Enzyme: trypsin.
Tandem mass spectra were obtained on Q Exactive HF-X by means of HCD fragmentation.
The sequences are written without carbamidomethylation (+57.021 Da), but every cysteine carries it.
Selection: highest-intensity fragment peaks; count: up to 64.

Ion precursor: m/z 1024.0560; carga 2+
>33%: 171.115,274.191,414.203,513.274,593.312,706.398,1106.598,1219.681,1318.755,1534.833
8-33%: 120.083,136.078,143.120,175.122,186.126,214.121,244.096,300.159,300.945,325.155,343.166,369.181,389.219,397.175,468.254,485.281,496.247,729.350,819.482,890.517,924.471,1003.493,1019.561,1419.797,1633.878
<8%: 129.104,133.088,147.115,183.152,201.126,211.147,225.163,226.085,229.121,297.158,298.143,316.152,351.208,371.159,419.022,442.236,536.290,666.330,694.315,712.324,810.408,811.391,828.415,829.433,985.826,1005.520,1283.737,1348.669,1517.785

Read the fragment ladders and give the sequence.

Since the precursor at m/z 1024.0560 has charge 2+, its neutral mass is 2046.097 Da.

Series: y; read from: C-terminus; start: water plus a proton (19.018):
y1 175.122: +156.104 = R
y2 274.191: +99.069 = V
y3 389.219: +115.028 = D
y4 536.290: +147.071 = F
y5 593.312: +57.022 = G
y6 706.398: +113.086 = L/I
y7 819.482: +113.084 = L/I
y8 890.517: +71.035 = A
y9 1019.561: +129.044 = E
y10 1106.598: +87.037 = S
y11 1219.681: +113.083 = L/I
y12 1318.755: +99.074 = V
y13 1419.797: +101.042 = T
y14 1534.833: +115.036 = perhaps D
The gap from the last y ion to the whole peptide (MH+) is 512.27, which corresponds to a gap, not read here

With a proton (1.007) as the starting point, the b ladder from the N-terminus reads:
b2 171.115: +170.108 = possibly A + V, or G + L/I (order not shown)
b3 300.159: +129.044 = E
b4 414.203: +114.044 = N
b5 513.274: +99.071 = V
b7 729.350: +216.076 = possibly D + T, or E + S (order not shown)
b8 828.415: +99.065 = V

Together the steps give [170.108 Da]ENV[115.036 Da]TVLSEALLGFDVR, with each open stretch written as its mass. Each L may be isoleucine.

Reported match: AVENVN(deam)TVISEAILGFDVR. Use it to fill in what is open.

170.108 Da is AV, whose residues add up to 170.106.
115.036 Da is N(deam), whose residues add up to 115.027.
Calculated mass 2046.063 Da; observed 2046.097 Da.

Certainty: 0.99
Assignments: 120.083 is imm F, 143.120 is a2, 171.115 is b2, 175.122 is y1, 186.126 is int(NV-CO), 201.126 is int(TV), 214.121 is int(NV), 226.085 is int(EN-H2O), 229.121 is int(VE), 244.096 is int(EN), 274.191 is y2, 298.143 is int(VN(deam)T-H2O), 300.159 is b3, 316.152 is int(VN(deam)T), 325.155 is int(VEN-H2O), 343.166 is int(VEN), 389.219 is y3, 397.175 is b4-NH3, 414.203 is b4, 442.236 is int(VENV), 485.281 is a5, 496.247 is b5-NH3, 513.274 is b5, 536.290 is y4, 593.312 is y5, 706.398 is y6, 712.324 is b7-NH3, 729.350 is b7, 810.408 is b8-H2O, 811.391 is b8-NH3, 819.482 is y7, 828.415 is b8, 890.517 is y8, 924.471 is b9-NH3, 1019.561 is y9, 1106.598 is y10, 1219.681 is y11, 1318.755 is y12, 1419.797 is y13, 1534.833 is y14